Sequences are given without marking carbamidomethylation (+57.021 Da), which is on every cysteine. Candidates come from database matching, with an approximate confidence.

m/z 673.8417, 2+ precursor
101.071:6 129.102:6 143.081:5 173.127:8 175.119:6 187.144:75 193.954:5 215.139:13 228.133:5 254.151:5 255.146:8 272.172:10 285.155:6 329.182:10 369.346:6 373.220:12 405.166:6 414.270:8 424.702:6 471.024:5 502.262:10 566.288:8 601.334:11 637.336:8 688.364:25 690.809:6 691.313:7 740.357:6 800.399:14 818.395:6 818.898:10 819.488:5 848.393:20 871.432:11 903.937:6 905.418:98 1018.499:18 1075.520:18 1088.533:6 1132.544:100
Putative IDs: {"TLGGLGCSVETPR": "confident"}
Modifications: only the fixed ones
Elemental formula: C55H95N17O20S
Error: +2.1 ppm
Intensity explained: 76%
Marked peaks: y11 at 1132.544; y8 at 905.418; a2 at 187.144; y6 at 688.364; y7 at 848.393; y9 at 1018.499; b11 at 1075.520; b2 at 215.139; y3 at 373.220; y5 at 601.334; y4 at 502.262; b4 at 329.182; y2 at 272.172; y2-NH3 at 255.146; internal GGLG at 285.155; y1 at 175.119; y7++ at 424.702; internal LGG at 228.133; b3-H2O at 254.151

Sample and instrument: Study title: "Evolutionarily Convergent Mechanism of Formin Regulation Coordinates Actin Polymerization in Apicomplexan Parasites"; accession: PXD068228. The sample originates from Toxoplasma gondii ME49. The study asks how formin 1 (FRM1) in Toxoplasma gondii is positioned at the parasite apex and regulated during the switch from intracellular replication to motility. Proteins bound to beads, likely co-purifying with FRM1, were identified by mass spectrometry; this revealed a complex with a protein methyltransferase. Recorded for this sample: strain: ME49; extract: in-gel tryptic digest. Digestion protease: trypsin. Acquisition was done on Orbitrap Eclipse.